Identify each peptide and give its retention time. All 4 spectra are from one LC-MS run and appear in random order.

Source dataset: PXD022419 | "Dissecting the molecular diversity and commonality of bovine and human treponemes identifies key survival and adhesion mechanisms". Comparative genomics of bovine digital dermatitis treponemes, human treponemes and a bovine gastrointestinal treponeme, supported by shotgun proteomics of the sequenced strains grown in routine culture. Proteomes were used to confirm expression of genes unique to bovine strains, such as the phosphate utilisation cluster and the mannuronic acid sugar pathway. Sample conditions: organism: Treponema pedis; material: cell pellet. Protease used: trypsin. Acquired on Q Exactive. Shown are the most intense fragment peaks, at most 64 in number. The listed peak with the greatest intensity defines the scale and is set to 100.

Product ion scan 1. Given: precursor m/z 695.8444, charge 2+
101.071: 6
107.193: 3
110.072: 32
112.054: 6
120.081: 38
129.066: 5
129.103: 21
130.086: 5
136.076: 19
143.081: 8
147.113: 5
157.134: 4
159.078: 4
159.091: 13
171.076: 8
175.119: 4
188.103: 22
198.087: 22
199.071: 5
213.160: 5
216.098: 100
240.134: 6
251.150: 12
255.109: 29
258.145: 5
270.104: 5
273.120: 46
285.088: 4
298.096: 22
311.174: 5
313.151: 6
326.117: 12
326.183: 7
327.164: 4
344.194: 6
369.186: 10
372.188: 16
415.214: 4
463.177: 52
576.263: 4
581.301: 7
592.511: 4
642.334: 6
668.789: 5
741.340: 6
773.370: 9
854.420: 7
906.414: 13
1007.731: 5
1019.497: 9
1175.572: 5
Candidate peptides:
  NTGVIGSSVIHC[+57.0215]F [0.99]
Peak assignments: 110.07 -> imm(H) | 120.08 -> imm(F) | 159.08 -> int(TG) | 188.10 -> a2 | 198.09 -> b2-H2O | 199.07 -> b2-NH3 | 213.16 -> int(VI) | 216.10 -> b2 | 240.13 -> int(TGV-H2O) | 251.15 -> int(IH) | 255.11 -> b3-H2O | 258.15 -> int(TGV) | 270.10 -> int(HC[+57.0215]-CO) | 273.12 -> b3 | 298.10 -> int(HC[+57.0215]) | 326.12 -> y2 | 344.19 -> a4 | 372.19 -> b4 | 463.18 -> y3 | 576.26 -> y4 | 906.41 -> y8 | 1019.50 -> y9
RT: 49.4 min

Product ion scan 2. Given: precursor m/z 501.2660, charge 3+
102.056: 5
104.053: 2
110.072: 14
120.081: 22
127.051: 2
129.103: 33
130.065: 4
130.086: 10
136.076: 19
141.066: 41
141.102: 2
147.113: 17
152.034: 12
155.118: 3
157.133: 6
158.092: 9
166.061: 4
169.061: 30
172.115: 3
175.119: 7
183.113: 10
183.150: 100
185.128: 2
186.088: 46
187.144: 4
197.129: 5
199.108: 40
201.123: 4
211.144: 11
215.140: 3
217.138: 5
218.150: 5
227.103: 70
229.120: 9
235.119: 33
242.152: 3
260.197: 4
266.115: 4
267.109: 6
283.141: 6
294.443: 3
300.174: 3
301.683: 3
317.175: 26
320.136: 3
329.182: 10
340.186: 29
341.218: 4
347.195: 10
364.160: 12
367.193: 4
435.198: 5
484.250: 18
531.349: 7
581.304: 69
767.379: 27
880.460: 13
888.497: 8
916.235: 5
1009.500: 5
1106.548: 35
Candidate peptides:
  ANPIPEIWPHEAK [0.99]
Peak assignments: 102.06 -> imm(E) | 110.07 -> imm(H) | 129.10 -> y1-H2O | 130.09 -> y1-NH3 | 147.11 -> y1 | 158.09 -> a2 | 169.06 -> b2-NH3 | 186.09 -> b2 | 201.12 -> y2-NH3 | 218.15 -> y2 | 266.12 -> b3-NH3 | 283.14 -> b3 | 329.18 -> y3-H2O | 340.19 -> int(IPE) | 347.20 -> y3 | 364.16 -> int(PHE) | 435.20 -> int(PHEA) | 484.25 -> y4 | 581.30 -> y5 | 767.38 -> y6 | 880.46 -> y7 | 1009.50 -> y8 | 1106.55 -> y9
RT: 44.0 min

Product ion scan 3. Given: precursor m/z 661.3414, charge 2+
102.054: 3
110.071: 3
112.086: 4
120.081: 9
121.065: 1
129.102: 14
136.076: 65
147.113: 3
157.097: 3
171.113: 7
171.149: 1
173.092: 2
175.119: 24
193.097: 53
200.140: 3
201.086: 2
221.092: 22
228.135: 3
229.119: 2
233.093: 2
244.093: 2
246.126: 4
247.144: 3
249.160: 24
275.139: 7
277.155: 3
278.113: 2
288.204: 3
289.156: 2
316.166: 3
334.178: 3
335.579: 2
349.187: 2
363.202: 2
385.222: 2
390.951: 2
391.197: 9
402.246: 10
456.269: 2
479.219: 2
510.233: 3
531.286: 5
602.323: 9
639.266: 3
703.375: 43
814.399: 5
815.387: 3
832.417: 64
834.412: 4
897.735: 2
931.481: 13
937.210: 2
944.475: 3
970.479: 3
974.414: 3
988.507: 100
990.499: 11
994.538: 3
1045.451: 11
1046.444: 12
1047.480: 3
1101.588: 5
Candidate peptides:
  GYIGVETAENLR [0.99]
Peak assignments: 102.05 -> imm(E) | 112.09 -> imm(R-NH3) | 129.10 -> int(GV-CO) | 136.08 -> imm(Y) | 157.10 -> int(GV) | 171.11 -> int(IG) | 173.09 -> int(TA) | 175.12 -> y1 | 193.10 -> a2 | 200.14 -> int(NL-CO) | 201.09 -> int(AE) | 221.09 -> b2 | 228.14 -> int(NL) | 229.12 -> int(VE) | 244.09 -> int(EN) | 249.16 -> int(YI-CO) | 277.16 -> int(YI) | 288.20 -> y2 | 316.17 -> b3-H2O | 334.18 -> b3 | 363.20 -> a4 | 385.22 -> y3-NH3 | 391.20 -> b4 | 402.25 -> y3 | 531.29 -> y4 | 602.32 -> y5 | 703.38 -> y6 | 814.40 -> y7-H2O | 815.39 -> y7-NH3 | 832.42 -> y7 | 931.48 -> y8 | 988.51 -> y9 | 1101.59 -> y10
RT: 41.1 min

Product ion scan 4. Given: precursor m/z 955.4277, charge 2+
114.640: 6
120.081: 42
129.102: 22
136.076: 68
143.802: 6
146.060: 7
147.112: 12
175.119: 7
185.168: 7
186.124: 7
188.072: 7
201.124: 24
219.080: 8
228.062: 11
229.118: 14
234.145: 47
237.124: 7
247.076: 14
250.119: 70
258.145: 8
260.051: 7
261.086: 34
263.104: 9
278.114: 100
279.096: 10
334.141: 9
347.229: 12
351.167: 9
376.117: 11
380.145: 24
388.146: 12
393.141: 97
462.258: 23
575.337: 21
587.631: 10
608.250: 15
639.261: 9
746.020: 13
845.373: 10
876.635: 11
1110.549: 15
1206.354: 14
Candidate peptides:
  NYDMFEGVTYDIDISK [0.99]
Peak assignments: 120.08 -> imm(F) | 129.10 -> y1-H2O | 136.08 -> imm(Y) | 147.11 -> y1 | 201.12 -> int(VT) | 219.08 -> int(DM-CO) | 229.12 -> int(DI) | 234.15 -> y2 | 247.08 -> int(DM) | 250.12 -> a2 | 258.15 -> int(GVT) | 261.09 -> b2-NH3 | 278.11 -> b2 | 279.10 -> int(YD) | 334.14 -> int(FEG) | 347.23 -> y3 | 376.12 -> b3-NH3 | 380.15 -> int(TYD) | 393.14 -> b3 | 462.26 -> y4 | 575.34 -> y5 | 1110.55 -> y10
RT: 63.9 min